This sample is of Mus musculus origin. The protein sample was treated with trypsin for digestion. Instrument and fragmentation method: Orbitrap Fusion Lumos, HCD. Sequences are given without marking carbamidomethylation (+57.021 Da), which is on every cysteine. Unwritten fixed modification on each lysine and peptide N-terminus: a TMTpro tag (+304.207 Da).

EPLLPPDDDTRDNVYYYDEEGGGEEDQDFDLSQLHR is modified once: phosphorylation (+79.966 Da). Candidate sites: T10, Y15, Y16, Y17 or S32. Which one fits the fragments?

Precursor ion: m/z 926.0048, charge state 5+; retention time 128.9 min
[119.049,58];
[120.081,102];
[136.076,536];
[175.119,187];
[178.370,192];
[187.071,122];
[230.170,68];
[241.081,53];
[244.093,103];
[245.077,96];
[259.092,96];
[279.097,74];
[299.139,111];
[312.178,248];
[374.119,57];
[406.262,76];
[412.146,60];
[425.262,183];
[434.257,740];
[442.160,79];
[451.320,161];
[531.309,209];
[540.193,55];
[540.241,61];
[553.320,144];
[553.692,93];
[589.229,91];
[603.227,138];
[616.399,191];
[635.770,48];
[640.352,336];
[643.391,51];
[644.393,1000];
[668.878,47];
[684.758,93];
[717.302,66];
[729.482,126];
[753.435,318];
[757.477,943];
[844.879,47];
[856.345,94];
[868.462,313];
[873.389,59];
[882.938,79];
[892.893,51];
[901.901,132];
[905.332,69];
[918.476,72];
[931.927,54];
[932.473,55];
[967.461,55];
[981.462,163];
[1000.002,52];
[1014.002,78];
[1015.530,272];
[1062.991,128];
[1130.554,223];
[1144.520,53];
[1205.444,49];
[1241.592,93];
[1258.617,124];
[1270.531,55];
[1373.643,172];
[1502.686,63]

The modified residue is T10: EPLLPPDDDT[+79.9663]RDNVYYYDEEGGGEEDQDFDLSQLHR. Supporting ion data: b_13^2+ at 931.927 and b_14^2+ at 981.462. Fit: T10, not Y15. The signal assigned to b_13^2+ at 931.927, b_14^2+ at 981.462 and b_15^2+ at 1062.991 is compatible with T10 and not with Y16. A modification at T10 accounts for b_13^2+ at 931.927, b_14^2+ at 981.462 and b_15^2+ at 1062.991, whereas one at Y17 does not.

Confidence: 99%
Ions assigned:
m/z 644.393: b_3
m/z 757.477: b_4
m/z 434.257: b_1
m/z 136.076: immonium Y
m/z 640.352: y_5
m/z 753.435: y_6
m/z 868.462: y_7
m/z 1015.530: y_8
m/z 312.178: y_2
m/z 1130.554: y_9
m/z 531.309: b_2
m/z 616.399: a_3
m/z 175.119: y_1
m/z 425.262: y_3
m/z 1373.643: y_11
m/z 981.462: b_14^2+
m/z 553.320: y_4
m/z 901.901: y_16^2+
m/z 1062.991: b_15^2+
m/z 729.482: a_4
m/z 1258.617: y_10
m/z 187.071: internal-EG
m/z 244.093: internal-DQ
m/z 120.081: immonium F
m/z 259.092: internal-EE
m/z 245.077: internal-DE
m/z 1241.592: y_10-NH3
m/z 442.160: internal-YYD
m/z 882.938: b_13-H3PO4^2+
m/z 1014.002: b_15-H3PO4^2+
m/z 406.262: a_1
m/z 279.097: internal-YD
m/z 1502.686: y_12
m/z 540.241: internal-NVYY
m/z 873.389: y_15^2+
m/z 374.119: internal-DEE
m/z 932.473: b_14-H3PO4^2+
m/z 540.193: internal-PPDDD
m/z 931.927: b_13^2+
m/z 1144.520: b_16^2+
m/z 241.081: internal-EE-H2O
m/z 892.893: y_16-H2O^2+
m/z 844.879: y_14^2+